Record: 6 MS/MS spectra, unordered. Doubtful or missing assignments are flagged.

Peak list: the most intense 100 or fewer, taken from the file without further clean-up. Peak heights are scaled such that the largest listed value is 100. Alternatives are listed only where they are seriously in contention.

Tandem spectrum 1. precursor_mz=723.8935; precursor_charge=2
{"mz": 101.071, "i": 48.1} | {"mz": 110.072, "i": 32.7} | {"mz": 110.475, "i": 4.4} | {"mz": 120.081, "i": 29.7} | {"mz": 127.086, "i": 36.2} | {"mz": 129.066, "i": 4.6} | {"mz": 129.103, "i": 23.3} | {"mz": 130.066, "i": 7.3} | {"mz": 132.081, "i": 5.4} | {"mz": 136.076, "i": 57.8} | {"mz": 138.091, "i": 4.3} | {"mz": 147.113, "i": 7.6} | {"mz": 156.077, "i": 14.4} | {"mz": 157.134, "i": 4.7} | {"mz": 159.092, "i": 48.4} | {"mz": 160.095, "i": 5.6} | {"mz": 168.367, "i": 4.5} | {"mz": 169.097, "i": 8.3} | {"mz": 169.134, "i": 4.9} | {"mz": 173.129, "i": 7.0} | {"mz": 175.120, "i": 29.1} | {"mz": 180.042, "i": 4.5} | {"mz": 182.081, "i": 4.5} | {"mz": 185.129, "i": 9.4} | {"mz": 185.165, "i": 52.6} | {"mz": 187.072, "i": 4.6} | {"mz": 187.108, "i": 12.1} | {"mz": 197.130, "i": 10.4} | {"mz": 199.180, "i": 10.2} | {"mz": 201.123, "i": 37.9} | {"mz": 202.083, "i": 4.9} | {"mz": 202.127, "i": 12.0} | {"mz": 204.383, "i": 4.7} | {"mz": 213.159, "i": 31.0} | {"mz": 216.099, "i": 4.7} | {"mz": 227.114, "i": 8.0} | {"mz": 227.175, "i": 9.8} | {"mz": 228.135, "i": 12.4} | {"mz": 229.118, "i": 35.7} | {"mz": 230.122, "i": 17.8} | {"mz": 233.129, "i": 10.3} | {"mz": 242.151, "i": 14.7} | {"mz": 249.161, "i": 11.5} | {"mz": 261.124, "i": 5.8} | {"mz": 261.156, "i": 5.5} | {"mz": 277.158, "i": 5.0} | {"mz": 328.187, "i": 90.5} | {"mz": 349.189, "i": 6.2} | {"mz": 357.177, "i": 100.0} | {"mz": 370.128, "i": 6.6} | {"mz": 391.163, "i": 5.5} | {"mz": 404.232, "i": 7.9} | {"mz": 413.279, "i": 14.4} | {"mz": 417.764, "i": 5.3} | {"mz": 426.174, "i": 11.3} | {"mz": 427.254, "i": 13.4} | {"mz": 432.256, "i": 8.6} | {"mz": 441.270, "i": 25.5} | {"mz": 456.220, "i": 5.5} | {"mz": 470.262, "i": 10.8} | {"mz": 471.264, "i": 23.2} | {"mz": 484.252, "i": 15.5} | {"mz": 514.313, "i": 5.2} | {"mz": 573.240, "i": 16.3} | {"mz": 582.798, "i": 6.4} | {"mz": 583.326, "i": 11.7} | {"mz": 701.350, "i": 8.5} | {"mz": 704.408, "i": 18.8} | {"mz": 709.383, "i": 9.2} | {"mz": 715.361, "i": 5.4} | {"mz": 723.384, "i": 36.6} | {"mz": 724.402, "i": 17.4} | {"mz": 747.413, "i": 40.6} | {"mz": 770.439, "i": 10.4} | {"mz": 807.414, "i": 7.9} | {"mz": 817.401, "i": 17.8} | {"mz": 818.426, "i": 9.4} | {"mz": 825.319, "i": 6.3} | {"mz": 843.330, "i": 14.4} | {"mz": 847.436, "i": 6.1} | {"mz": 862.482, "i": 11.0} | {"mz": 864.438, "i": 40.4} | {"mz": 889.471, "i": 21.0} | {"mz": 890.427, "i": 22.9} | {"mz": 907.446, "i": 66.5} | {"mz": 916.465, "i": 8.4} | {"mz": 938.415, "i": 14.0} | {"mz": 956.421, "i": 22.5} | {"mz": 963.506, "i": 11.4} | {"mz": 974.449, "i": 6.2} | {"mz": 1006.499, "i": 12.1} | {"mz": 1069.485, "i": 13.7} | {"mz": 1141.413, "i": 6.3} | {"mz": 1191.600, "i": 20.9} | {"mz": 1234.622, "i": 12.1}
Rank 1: VIDLVC[Carbamidomethyl]PFAK[Carbamyl]GGK
Estimated probability: 90%
Modifications: carbamidomethylation on C6 and carbamylation on K10
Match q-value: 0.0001
Precursor neutral mass: 1445.772 Da
Order not fixed by the main ion series: V1-I2, P7-A9
Peak annotations: imm(F) (120.081), y1-H2O (129.103), y1 (147.113), a2 (185.165), y2-NH3 (187.108), b2 (213.159), y3 (261.156), b3 (328.187), y4 (432.256), b4 (441.270), y7 (747.413), y8-NH3 (890.427), y8 (907.446), y11 (1234.622)

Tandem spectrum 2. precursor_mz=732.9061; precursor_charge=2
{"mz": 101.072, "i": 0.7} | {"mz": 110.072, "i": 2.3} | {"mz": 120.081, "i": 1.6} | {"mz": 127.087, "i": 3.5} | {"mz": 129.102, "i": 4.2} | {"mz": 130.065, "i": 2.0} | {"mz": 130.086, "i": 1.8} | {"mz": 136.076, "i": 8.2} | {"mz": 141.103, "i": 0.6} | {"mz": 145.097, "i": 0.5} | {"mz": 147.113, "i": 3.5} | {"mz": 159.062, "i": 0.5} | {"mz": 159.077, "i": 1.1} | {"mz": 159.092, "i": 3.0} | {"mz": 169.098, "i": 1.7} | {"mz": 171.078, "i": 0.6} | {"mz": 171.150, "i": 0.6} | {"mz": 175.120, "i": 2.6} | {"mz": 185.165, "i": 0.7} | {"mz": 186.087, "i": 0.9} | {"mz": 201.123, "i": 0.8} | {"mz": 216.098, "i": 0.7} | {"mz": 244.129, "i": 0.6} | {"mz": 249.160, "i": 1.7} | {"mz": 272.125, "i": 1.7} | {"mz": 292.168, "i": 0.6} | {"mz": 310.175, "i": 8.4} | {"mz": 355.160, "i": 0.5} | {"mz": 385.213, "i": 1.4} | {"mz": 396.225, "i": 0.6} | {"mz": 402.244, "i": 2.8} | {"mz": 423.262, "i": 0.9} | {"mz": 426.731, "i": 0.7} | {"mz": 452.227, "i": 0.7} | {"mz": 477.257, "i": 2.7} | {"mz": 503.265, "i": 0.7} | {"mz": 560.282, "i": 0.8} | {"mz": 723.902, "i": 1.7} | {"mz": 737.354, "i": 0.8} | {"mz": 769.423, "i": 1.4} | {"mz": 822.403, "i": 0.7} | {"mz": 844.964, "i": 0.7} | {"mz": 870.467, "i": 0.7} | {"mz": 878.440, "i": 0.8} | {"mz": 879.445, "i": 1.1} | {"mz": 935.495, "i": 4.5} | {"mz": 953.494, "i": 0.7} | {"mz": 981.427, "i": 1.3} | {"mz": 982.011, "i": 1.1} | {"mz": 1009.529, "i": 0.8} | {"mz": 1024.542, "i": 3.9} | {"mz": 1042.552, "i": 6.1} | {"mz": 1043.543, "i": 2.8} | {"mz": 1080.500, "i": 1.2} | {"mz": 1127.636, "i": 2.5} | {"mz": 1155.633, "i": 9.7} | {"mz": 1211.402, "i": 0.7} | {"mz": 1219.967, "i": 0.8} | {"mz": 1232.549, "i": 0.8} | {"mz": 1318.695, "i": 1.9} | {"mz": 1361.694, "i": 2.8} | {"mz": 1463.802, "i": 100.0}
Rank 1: [Formyl]-RQETLLTTAIYK
Estimated probability: 25%
Other possibilities: RQET[Formyl]LLTTAIYK (10%)
These differ only in where the modification sits.
Precursor neutral mass: 1463.798 Da
Peak annotations, assuming the first: imm(Q) (101.072), y1-H2O (129.102), y1-NH3 (130.086), imm(Y) (136.076), y1 (147.113), y2-H2O (292.168), y2 (310.175), b6^2+ (385.213), y3 (423.262), b7-H2O^2+ (426.731), b8-H2O^2+ (477.257), prec-H2O^2+ (723.902), b6 (769.423), b7 (870.467), b8-H2O (953.494), b9-H2O (1024.542), b9 (1042.552), a10 (1127.636), b10 (1155.633), b11 (1318.695)

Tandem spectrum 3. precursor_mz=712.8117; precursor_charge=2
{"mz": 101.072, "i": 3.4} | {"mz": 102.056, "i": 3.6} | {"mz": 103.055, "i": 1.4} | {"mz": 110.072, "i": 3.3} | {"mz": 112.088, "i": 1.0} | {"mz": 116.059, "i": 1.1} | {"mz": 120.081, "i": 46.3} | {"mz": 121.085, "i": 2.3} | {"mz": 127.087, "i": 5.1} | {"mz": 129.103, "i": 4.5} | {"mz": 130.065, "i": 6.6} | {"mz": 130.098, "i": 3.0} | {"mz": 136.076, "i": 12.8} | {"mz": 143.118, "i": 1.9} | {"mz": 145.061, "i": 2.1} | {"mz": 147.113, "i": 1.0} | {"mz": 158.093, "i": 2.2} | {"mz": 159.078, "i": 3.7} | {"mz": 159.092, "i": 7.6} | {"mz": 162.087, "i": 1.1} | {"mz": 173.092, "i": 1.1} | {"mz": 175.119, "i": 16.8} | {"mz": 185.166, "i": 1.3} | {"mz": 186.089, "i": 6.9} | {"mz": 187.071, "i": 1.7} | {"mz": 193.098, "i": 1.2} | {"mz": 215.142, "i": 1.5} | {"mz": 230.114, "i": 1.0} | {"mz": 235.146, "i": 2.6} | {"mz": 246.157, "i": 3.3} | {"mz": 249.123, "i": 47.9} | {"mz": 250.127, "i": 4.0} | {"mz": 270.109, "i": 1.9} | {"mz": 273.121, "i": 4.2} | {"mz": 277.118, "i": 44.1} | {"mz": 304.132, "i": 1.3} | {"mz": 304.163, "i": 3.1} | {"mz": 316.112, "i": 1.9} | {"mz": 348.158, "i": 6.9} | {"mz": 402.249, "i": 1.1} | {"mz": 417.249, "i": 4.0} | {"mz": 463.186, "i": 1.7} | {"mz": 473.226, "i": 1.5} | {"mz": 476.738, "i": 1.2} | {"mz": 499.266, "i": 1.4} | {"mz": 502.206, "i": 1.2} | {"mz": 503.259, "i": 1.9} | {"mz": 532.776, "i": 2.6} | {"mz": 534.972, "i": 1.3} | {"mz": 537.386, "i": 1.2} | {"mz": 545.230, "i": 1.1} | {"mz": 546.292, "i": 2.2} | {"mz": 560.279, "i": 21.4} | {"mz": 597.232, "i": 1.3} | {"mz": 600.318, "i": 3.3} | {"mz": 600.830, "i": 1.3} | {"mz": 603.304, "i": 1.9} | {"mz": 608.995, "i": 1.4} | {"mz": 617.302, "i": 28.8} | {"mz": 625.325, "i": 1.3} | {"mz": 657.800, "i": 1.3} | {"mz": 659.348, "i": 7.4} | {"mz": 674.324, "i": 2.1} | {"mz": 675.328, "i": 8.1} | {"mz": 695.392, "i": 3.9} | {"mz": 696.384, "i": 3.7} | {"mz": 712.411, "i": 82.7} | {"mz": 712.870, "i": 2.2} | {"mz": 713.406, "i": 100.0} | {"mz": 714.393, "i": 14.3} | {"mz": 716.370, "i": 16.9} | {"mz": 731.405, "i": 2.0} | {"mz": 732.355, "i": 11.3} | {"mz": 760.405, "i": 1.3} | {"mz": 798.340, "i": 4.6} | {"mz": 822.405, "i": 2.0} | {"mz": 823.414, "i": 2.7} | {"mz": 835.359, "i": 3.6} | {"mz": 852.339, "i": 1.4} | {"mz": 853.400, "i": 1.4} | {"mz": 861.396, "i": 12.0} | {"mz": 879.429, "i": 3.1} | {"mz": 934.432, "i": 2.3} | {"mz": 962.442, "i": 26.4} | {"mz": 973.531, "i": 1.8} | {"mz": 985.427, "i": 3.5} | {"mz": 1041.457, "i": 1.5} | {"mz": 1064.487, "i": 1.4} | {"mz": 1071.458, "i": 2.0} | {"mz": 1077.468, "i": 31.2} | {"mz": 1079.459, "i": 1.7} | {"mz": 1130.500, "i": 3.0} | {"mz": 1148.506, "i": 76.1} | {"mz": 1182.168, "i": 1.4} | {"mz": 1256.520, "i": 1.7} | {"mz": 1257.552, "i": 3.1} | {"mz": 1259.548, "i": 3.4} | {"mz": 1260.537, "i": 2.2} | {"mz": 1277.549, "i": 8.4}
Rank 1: FEADTEE[Carbamidomethyl]ELER
Estimated probability: 45%
Other possibilities: FEADTEEE[Carbamidomethyl]LER (25%); FEADTE[Carbamidomethyl]EELER (5%)
These differ only in where the modification sits.
Precursor neutral mass: 1423.609 Da
Peak annotations, assuming the first: imm(E) (102.056), imm(R-NH3) (112.088), imm(F) (120.081), imm(F) isotope (121.085), y1-NH3 (158.093), int. AD-CO (159.078), y1 (175.119), int. AD (187.071), a2 (249.123), a2 isotope (250.127), b2 (277.118), y2 (304.163), int. EE[Carbamidomethyl] (316.112), b3 (348.158), y3 (417.249), b4 (463.186), y4 (546.292), y5 (732.355), y6 (861.396), y7 (962.442), y8 (1077.468), y9-H2O (1130.500), y9 (1148.506), y10-H2O (1259.548), y10 (1277.549)

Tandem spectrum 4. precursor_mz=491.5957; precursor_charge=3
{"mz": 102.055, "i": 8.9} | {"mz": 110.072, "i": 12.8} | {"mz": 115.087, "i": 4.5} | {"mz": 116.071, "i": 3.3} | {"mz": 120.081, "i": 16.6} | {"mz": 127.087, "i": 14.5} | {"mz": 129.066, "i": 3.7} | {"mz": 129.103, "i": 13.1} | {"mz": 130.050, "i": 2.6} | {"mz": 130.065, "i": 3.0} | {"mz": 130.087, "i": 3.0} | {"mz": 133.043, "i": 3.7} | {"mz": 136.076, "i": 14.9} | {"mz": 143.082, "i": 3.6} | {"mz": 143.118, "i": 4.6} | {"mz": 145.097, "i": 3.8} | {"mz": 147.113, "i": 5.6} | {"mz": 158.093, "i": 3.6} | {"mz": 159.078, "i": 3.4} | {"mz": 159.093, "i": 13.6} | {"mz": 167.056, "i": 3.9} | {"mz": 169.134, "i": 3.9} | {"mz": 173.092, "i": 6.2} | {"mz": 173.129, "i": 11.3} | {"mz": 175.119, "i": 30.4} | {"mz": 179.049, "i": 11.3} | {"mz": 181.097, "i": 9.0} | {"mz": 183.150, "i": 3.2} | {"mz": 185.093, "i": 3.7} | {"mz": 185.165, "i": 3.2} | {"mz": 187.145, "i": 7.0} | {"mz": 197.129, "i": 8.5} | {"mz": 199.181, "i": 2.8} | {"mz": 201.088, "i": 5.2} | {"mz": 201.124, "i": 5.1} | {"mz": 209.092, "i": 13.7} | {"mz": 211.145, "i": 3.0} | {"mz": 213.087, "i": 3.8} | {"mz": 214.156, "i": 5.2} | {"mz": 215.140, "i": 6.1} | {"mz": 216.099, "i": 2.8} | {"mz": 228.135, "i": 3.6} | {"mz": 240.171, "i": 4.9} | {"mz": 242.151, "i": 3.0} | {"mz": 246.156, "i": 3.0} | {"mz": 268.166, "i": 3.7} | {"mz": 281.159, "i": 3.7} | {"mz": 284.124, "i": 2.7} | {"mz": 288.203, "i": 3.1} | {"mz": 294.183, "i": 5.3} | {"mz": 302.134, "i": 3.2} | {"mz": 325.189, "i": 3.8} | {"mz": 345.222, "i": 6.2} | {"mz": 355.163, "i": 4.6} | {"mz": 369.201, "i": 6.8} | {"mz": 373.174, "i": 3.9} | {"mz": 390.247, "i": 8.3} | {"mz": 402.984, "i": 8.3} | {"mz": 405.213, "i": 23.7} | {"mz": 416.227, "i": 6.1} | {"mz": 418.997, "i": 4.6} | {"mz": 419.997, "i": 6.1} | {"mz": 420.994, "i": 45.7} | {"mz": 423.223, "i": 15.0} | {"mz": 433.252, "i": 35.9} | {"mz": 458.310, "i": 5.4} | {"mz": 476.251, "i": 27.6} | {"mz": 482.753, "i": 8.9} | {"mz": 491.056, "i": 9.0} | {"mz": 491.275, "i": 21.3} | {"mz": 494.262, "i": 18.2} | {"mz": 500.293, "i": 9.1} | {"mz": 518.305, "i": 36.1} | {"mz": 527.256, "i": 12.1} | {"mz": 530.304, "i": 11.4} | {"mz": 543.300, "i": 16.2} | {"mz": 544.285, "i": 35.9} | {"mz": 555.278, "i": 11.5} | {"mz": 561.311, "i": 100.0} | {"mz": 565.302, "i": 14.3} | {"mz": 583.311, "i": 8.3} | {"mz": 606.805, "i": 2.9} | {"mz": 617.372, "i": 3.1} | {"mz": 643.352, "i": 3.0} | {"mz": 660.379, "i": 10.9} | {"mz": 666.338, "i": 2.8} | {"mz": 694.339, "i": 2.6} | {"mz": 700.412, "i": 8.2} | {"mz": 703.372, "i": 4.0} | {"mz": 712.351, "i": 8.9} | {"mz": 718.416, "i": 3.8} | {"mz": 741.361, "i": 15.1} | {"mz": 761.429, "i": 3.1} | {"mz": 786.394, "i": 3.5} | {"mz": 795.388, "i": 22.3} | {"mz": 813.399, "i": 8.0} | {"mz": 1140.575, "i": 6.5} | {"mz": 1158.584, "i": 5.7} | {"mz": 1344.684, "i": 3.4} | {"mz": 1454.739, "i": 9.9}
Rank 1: EPLTAAETVQSK[Carbamyl]R
Estimated probability: 90%
Modifications: carbamylation on K12
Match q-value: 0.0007
Precursor neutral mass: 1471.765 Da
Order not fixed by the main ion series: E1-A6, S11-K12
Peak annotations: a1 (102.055), y1-NH3 (158.093), y1 (175.119), b2-H2O (209.092), y4^2+ (281.159), int. AET-H2O (284.124), int. AET (302.134), int. TAAE (373.174), y3-NH3 (416.227), b4-H2O (423.223), y3 (433.252), b5-H2O (494.262), y4-H2O (543.300), y4-NH3 (544.285), y4 (561.311), b6-H2O (565.302), b6 (583.311), y5-NH3 (643.352), y5 (660.379), b7-H2O (694.339), b7 (712.351), y6 (761.429), b8-H2O (795.388), b8 (813.399)

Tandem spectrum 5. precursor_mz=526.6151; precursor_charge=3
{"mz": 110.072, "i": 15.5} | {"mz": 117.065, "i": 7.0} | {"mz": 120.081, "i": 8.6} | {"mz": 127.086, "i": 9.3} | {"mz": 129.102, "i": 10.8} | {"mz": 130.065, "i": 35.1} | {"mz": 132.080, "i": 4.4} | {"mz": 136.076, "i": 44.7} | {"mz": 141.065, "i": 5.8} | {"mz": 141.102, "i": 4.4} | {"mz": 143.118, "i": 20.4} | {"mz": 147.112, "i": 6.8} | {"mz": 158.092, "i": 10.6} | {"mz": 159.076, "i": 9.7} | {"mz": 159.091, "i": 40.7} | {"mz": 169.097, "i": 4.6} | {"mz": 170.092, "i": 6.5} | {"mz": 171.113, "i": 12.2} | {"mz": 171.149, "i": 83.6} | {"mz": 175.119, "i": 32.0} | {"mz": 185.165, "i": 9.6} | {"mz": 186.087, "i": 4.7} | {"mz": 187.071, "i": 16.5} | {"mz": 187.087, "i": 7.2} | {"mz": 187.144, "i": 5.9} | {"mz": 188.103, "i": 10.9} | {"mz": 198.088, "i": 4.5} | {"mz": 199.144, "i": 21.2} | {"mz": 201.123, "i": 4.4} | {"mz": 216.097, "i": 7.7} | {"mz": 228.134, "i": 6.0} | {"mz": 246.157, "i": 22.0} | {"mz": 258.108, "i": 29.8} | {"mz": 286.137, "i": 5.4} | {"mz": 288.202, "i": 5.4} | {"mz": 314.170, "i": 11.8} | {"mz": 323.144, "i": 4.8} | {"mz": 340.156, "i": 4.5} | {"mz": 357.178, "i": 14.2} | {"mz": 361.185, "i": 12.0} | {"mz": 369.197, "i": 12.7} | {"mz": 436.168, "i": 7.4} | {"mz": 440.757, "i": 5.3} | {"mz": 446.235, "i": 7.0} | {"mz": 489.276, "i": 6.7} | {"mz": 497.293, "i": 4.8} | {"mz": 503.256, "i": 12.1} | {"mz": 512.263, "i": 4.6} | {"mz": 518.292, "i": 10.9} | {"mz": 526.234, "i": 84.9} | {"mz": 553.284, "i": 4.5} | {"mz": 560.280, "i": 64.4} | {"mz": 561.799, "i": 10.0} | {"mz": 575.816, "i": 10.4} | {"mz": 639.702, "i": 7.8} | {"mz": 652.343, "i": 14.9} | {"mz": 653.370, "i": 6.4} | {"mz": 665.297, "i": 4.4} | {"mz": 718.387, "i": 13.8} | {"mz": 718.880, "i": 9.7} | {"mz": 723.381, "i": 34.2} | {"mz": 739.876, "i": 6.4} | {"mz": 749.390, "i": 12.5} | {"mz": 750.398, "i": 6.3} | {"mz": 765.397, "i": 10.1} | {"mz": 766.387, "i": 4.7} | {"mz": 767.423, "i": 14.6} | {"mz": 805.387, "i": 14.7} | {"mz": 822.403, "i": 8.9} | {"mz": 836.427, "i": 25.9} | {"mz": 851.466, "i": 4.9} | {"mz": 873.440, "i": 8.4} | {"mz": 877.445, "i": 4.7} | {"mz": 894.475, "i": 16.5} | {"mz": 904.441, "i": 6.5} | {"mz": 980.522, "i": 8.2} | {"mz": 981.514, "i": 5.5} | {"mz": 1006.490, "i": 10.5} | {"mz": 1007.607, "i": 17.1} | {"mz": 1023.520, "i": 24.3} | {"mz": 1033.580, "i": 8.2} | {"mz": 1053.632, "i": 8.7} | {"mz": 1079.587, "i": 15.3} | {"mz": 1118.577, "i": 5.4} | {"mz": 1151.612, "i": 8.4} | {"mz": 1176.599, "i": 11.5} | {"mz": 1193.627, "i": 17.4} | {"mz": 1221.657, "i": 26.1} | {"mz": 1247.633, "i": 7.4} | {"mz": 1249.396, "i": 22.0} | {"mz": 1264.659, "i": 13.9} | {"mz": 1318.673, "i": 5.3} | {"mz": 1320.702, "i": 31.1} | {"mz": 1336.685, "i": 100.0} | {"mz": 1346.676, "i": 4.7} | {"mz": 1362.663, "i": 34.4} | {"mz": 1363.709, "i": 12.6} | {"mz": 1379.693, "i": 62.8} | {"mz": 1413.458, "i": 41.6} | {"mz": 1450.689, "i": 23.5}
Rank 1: VVDAAVEK[Carbamyl]AYKGER
Estimated probability: 90%
Modifications: carbamylation on K8
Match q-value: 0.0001
Precursor neutral mass: 1576.823 Da
Order not fixed by the main ion series: G12-E13
Peak annotations: imm(Y) (136.076), y1-NH3 (158.092), a2 (171.149), y1 (175.119), b2 (199.144), int. DAA (258.108), int. VDA (286.137), b3 (314.170), int. VDAA (357.178), y3 (361.185), y4 (489.276), y8-H2O^2+ (503.256), y8^2+ (512.263), y9-NH3^2+ (553.284), y9^2+ (561.799), y5 (652.343), y6 (723.381), y13^2+ (739.876), y7-NH3 (877.445), y7 (894.475), y8-NH3 (1006.490), y8 (1023.520), y10-NH3 (1176.599), y10 (1193.627), y11-NH3 (1247.633), y11 (1264.659), y12-NH3 (1362.663), y12 (1379.693)

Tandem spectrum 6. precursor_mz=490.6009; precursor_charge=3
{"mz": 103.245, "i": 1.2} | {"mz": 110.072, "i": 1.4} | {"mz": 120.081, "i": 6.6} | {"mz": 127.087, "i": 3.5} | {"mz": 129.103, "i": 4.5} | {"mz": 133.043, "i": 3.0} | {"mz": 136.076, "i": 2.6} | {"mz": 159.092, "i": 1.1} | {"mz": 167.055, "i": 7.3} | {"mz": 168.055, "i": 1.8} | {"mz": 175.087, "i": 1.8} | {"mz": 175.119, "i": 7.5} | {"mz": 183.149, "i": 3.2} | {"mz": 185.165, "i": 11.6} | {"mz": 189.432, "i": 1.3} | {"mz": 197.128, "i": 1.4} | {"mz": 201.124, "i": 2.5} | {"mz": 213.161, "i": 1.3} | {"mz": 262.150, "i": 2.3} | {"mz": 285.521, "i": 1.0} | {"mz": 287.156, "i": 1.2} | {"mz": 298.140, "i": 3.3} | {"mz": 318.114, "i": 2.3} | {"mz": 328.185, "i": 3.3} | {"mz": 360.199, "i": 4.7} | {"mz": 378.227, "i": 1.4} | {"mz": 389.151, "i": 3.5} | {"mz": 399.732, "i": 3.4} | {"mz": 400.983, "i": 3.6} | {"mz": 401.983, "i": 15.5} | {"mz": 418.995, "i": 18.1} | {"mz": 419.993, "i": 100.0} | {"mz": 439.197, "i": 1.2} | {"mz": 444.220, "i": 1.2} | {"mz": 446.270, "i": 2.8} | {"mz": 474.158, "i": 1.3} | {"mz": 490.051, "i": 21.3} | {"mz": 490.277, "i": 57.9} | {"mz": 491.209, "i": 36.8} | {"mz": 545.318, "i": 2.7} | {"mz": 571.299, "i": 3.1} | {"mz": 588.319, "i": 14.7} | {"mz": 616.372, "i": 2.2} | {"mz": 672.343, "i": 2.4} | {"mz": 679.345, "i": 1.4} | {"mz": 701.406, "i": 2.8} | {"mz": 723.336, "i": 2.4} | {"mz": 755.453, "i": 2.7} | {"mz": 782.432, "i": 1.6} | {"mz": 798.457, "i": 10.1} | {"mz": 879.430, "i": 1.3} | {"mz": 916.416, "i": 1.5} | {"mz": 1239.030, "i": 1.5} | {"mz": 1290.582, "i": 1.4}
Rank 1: VIDLC[Carbamidomethyl]APIGK[Carbamyl]GQR
Estimated probability: 90%
Modifications: carbamidomethylation on C5 and carbamylation on K10
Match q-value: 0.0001
Precursor neutral mass: 1468.781 Da
Order not fixed by the main ion series: V1-I2, L4-A6, G9-K10, G11-Q12
Peak annotations: imm(C(cam)) (133.043), y1 (175.119), a2 (185.165), b2 (213.161), b3 (328.185), y3 (360.199), int. DLC[Carbamidomethyl] (389.151), y7^2+ (399.732), y5-NH3 (571.299), y5 (588.319), b6 (672.343), y6 (701.406), y7 (798.457)

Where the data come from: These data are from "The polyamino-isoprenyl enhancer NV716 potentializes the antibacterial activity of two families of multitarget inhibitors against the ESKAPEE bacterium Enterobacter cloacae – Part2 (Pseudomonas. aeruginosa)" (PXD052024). Sample species: Pseudomonas aeruginosa BWHPSA046. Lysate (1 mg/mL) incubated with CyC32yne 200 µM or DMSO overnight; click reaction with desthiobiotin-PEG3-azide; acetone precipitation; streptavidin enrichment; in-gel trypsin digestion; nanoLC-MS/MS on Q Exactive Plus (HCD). The proteins had been digested by trypsin. Instrument used: Q Exactive Plus. Note that fragments of known charge are reported as if singly charged.